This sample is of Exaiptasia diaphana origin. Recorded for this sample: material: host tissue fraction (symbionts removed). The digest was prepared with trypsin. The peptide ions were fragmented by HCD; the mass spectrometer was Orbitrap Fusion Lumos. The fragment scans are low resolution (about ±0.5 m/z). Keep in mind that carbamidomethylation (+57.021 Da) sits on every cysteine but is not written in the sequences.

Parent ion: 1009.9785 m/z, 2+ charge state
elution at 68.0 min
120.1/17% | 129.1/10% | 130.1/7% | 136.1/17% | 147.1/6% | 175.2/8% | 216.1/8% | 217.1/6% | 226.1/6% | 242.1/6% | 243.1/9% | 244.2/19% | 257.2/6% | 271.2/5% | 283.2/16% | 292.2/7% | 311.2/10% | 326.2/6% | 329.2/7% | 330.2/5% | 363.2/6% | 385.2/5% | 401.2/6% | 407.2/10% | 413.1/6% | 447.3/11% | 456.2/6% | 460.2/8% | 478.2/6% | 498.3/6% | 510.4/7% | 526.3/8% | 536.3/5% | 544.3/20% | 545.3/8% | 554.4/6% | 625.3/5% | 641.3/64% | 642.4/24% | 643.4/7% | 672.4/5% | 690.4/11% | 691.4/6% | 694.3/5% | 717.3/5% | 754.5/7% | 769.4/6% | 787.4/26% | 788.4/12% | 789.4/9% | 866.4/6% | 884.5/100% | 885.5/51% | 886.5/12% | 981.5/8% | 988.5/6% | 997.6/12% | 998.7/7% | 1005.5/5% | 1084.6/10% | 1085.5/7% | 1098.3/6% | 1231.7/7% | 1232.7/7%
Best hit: YFSGFDAFSLPPPAYDPK, probability 98%
PTMs: none; Theoretical neutral mass: 2017.9462 Da; Error: -1.8 ppm; Matched intensity: 50%; Backbone bonds with an ion: 10 of 17; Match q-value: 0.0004; Neutral mass: 2017.942 Da; Order not shown by the fragments: Y1-F2, S3-D6, P13-D16
Fragment matches:
147.1  y1
244.2  y2
690.4  y6
787.4  y7
884.5  y8
997.6  y9
1084.6  y10
1231.7  y11
311.2  b2
717.3  b6
788.4  b7
1232.7  b11
129.1  y1-H2O
226.1  y2-H2O
672.4  y6-H2O
769.4  y7-H2O
866.4  y8-H2O
1005.5  b9-NH3
283.2  a2
120.1  imm. F
691.4  y6 13C
885.5  y8 13C
998.7  y9 13C
1085.5  y10 13C